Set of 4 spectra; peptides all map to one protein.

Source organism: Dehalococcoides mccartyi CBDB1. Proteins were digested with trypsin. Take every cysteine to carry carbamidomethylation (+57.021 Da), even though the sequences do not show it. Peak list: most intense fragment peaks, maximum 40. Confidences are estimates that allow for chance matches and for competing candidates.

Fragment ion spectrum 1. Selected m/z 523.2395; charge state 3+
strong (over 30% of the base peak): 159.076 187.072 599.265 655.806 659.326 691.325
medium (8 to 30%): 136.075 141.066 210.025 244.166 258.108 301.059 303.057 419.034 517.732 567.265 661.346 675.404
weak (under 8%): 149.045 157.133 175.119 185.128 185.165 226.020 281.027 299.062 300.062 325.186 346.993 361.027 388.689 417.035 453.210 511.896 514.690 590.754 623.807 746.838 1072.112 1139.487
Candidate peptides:
1. GEALYEEDRNM[Oxidation]PK [almost certain]
Annotated peaks: 244.166: y2; 661.346: y5; 388.689: y6²⁺; 453.210: y7²⁺; 517.732: y8²⁺; 599.265: y9²⁺; 655.806: y10²⁺; 691.325: y11²⁺; 187.072: b2; 258.108: b3; 567.265: y9-CH4SO²⁺; 590.754: y9-NH3²⁺; 623.807: y10-CH4SO²⁺; 659.326: y11-CH4SO²⁺; 746.838: y12-H2O²⁺; 159.076: a2; 157.133: internal-AL-CO; 185.128: internal-AL; 136.075: imm. Y

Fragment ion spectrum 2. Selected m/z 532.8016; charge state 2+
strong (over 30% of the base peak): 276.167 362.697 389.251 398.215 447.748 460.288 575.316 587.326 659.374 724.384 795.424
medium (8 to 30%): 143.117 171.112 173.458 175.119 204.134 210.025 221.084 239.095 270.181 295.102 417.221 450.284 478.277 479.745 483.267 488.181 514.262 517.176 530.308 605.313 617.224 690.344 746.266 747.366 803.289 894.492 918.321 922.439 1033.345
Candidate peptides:
1. VAVAHGLGNAR [almost certain]
Annotated peaks: 175.119: y1; 417.221: y4; 530.308: y5; 587.326: y6; 724.384: y7; 362.697: y7²⁺; 795.424: y8; 398.215: y8²⁺; 894.492: y9; 447.748: y9²⁺; 483.267: y10²⁺; 171.112: b2; 270.181: b3; 478.277: b5; 143.117: a2; 450.284: a5

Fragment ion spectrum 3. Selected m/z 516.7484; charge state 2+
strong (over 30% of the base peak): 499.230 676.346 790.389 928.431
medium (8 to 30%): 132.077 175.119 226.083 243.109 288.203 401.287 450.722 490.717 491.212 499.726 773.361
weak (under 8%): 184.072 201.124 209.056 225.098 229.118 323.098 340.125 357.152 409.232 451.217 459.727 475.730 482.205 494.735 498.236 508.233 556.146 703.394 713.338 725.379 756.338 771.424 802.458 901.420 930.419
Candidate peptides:
1. NQNCDLLR [almost certain]
Annotated peaks: 175.119: y1; 288.203: y2; 401.287: y3; 676.346: y5; 790.389: y6; 459.727: y7²⁺; 243.109: b2; 357.152: b3; 773.361: y6-NH3; 901.420: y7-NH3; 450.722: y7-H2O²⁺; 451.217: y7-NH3²⁺; 225.098: b2-H2O; 226.083: b2-NH3; 340.125: b3-NH3; 508.233: precursor-NH3²⁺; 201.124: internal-DL-CO; 229.118: internal-DL

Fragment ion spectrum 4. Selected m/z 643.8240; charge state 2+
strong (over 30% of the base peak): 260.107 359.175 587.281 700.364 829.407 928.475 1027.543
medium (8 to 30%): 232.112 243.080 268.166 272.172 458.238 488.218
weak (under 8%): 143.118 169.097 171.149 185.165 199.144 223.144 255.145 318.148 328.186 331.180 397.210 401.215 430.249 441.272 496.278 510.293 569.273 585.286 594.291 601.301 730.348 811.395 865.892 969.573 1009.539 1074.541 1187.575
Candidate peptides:
1. VCVVEIEGEPR [almost certain]
Annotated peaks: 272.172: y2; 401.215: y3; 928.475: y8; 1027.543: y9; 1187.575: y10; 594.291: y10²⁺; 260.107: b2; 359.175: b3; 587.281: b5; 700.364: b6; 829.407: b7; 255.145: y2-NH3; 1009.539: y9-H2O; 585.286: y10-H2O²⁺; 569.273: b5-H2O; 811.395: b7-H2O; 232.112: a2; 331.180: a3; 171.149: internal-VV-CO; 199.144: internal-VV; 328.186: internal-VVE; 441.272: internal-VVEI; 488.218: internal-CVVE

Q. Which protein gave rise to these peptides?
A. [Fe] hydrogenase, large subunit HymC (hymC, A0A916NU51).

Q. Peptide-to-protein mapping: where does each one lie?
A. VCVVEIEGEPR (47-57), NQNCDLLR (104-111), VAVAHGLGNAR (468-478), GEALYEEDRNMPK (522-534).

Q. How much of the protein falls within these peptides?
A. Coverage 8% (43/573 residues).